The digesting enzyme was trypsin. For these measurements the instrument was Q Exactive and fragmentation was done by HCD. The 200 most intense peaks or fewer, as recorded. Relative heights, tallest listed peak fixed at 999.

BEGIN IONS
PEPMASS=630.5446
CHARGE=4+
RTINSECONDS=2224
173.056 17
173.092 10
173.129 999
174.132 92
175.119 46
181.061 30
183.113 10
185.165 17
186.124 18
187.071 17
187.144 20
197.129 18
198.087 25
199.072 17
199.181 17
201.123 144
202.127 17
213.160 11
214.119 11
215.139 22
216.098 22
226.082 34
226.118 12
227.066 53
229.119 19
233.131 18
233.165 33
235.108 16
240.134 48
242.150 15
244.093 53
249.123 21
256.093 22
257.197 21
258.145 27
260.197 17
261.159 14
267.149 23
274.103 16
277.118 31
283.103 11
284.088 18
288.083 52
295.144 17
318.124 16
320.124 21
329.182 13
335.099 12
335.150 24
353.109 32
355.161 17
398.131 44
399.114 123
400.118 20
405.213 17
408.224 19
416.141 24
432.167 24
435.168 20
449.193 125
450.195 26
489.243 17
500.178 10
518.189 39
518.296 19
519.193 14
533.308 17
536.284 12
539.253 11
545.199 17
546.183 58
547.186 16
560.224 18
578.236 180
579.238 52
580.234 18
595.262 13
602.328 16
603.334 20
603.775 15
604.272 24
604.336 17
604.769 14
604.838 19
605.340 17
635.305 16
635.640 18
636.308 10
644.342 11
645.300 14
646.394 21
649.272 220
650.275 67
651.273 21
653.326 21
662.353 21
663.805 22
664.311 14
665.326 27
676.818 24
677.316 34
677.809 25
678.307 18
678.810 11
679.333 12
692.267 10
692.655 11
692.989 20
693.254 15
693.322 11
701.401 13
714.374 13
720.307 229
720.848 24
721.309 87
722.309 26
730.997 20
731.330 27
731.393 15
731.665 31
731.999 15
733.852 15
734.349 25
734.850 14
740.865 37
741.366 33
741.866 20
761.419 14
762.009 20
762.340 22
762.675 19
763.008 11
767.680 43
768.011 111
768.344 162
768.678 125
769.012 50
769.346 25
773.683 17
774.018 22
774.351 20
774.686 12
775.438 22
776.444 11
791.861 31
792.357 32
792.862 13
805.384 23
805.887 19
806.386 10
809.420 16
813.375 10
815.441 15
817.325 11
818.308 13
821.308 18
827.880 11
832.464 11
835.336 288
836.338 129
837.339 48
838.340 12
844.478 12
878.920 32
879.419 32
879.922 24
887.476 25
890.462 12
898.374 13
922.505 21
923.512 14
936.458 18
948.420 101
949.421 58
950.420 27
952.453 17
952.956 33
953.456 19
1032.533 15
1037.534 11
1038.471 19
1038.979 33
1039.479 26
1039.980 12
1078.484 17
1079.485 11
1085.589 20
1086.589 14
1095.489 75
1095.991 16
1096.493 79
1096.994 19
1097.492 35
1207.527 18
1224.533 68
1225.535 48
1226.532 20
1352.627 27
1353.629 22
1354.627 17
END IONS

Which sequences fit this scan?
1. SIQDGDFFEKKEFLDAAENC[Carbamidomethyl]R | 99%

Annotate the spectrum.
y1 at 175.119 | y2 at 335.150 | y3 at 449.193 | y4 at 578.236 | y5 at 649.272 | y6 at 720.307 | y7 at 835.336 | y8 at 948.420 | y9 at 1095.489 | y10 at 1224.533 | y11 at 1352.627 | y11(2+) at 676.818 | y12(2+) at 740.865 | y13(2+) at 805.384 | y14(2+) at 878.920 | y15(2+) at 952.453 | y15(3+) at 635.305 | y17(2+) at 1038.471 | y17(3+) at 692.655 | y18(3+) at 730.997 | y19(3+) at 773.683 | b2 at 201.123 | b3 at 329.182 | y2-17 at 318.124 | y3-17 at 432.167 | y4-18 at 560.224 | y7-18 at 817.325 | y7-17 at 818.308 | b2-18 at 183.113 | a2 at 173.129 | internal DG at 173.056 | internal DA at 187.071 | internal QD-28 at 216.098 | internal LD at 229.119 | internal FL-28 at 233.165 | internal EK-18 at 240.134 | internal IQ at 242.150 | internal QD at 244.093 | internal FE-28 at 249.123 | internal KK at 257.197 | internal EK at 258.145 | internal FL at 261.159 | internal FF-28 at 267.149 | internal FE at 277.118 | internal DGD at 288.083 | internal FF at 295.144 | internal GDF at 320.124 | internal FEK at 405.213 | internal QDGD at 416.141 | internal KEFL at 518.296 | internal FEKK at 533.308 | a2 13C at 174.132 | b2 13C at 202.127 | y3 13C at 450.195 | y4 13C at 579.238 | y15(3+) 13C at 635.640 | y5 13C at 650.275 | y5 13C2 at 651.273 | y11(2+) 13C at 677.316 | y17(3+) 13C at 692.989 | y17(3+) 13C2 at 693.322 | y6 13C at 721.309 | y6 13C2 at 722.309 | y18(3+) 13C at 731.330 | y18(3+) 13C2 at 731.665 | y18(3+) 13C3 at 731.999 | y12(2+) 13C at 741.366 | y12(2+) 13C2 at 741.866 | y19(3+) 13C at 774.018 | y19(3+) 13C2 at 774.351 | y19(3+) 13C3 at 774.686 | y13(2+) 13C at 805.887 | y13(2+) 13C2 at 806.386 | y7 13C at 836.338 | y7 13C2 at 837.339 | y7 13C3 at 838.340 | y14(2+) 13C at 879.419 | y14(2+) 13C2 at 879.922 | y8 13C at 949.421 | y8 13C2 at 950.420 | y15(2+) 13C at 952.956 | y15(2+) 13C2 at 953.456 | y17(2+) 13C at 1038.979 | y17(2+) 13C2 at 1039.479 | y17(2+) 13C3 at 1039.980 | y9 13C at 1096.493 | y9 13C2 at 1097.492 | y10 13C at 1225.535 | y10 13C2 at 1226.532 | y11 13C at 1353.629 | y11 13C2 at 1354.627

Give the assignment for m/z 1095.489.
m/z 1095.489: y9, the last 9 residues (FLDAAENCR), charge 1+.

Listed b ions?
b2 and b3.